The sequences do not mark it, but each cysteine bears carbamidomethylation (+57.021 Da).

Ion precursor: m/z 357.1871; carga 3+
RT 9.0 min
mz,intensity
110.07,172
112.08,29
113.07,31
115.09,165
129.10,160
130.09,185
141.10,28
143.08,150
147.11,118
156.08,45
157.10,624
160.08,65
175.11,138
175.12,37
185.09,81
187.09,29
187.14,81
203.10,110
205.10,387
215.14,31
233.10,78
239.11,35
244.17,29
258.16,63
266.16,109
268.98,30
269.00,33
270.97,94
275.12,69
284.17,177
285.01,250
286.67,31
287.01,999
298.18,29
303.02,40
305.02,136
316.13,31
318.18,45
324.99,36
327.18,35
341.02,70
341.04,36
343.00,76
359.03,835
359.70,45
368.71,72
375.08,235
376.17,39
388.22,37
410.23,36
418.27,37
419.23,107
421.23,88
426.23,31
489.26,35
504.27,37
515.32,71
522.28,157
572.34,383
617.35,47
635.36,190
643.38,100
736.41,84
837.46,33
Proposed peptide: TMTTLTHHK
Confidence: 0.99
Mods: none; Molecular formula: C45H76N14O14S; Calculated monoisotopic mass: 1068.5386 Da; Error: +0.8 ppm; Backbone bonds with an ion: 7 of 8; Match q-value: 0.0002; Taxon: Phaffia rhodozyma; Neutral mass: 1068.539 Da; Order not shown by the fragments: T1-M2
Identified fragments: 205.10 [a2], 635.36 [y5], 130.09 [y1-NH3], 284.17 [y2], 110.07 [imm H], 129.10 [y1-H2O], 522.28 [y4], 147.11 [y1], 266.16 [y2-H2O], 419.23 [y7 2+], 421.23 [y3], 736.41 [y6], 233.10 [b2], 368.71 [y6 2+], 617.35 [y5-H2O], 318.18 [y5 2+], 359.70 [y6-H2O 2+], 376.17 [int. THH], 504.27 [y4-H2O], 410.23 [y7-H2O 2+], 489.26 [int. LTHH], 837.46 [y7], 316.13 [b3-H2O]

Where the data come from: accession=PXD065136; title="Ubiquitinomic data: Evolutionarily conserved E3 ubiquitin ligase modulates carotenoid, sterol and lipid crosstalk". Sample source (organism): Phaffia rhodozyma. Recorded for this sample: strain: CBS 6938; genotype: wild type; material: cells; time: 12 h culture; extract: K-ε-GG ubiquitin remnant peptide enrichment. Proteins were cut into peptides with trypsin. These are HCD spectra acquired on Q Exactive HF-X.